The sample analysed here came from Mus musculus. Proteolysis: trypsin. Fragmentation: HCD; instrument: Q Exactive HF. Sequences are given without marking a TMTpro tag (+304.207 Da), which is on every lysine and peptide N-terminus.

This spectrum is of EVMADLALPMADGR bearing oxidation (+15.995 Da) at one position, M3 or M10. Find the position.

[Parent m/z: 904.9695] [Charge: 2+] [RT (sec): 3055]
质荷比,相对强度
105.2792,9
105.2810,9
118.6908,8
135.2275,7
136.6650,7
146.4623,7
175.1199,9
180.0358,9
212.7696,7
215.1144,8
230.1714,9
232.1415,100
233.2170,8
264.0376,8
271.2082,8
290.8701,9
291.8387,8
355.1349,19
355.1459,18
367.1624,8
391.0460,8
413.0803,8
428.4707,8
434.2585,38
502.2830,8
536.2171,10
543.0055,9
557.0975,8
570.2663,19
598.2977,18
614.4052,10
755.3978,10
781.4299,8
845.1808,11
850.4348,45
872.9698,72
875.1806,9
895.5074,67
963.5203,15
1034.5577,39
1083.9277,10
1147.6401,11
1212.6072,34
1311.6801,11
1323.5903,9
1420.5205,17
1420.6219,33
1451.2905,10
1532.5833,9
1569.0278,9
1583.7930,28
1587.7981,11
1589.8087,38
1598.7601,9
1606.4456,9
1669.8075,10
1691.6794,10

The modification must be on M10, not on M3, to fit b5 at 850.4348, b6 at 963.5203 and b7 at 1034.5577. M10 is the modified position, so the peptide reads EVMADLALPM[Oxidation]ADGR.

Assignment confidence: 0.99
Peak identities: 175.1199 y1 | 232.1415 y2 | 434.2585 b1 | 850.4348 b5 | 963.5203 b6 | 1034.5577 b7 | 1147.6401 b8 | 215.1144 y2-NH3 | 598.2977 y6-CH4SO | 895.5074 y9-CH4SO | 1212.6072 y12-CH4SO | 1311.6801 y13-CH4SO | 872.9698 precursor-CH4SO++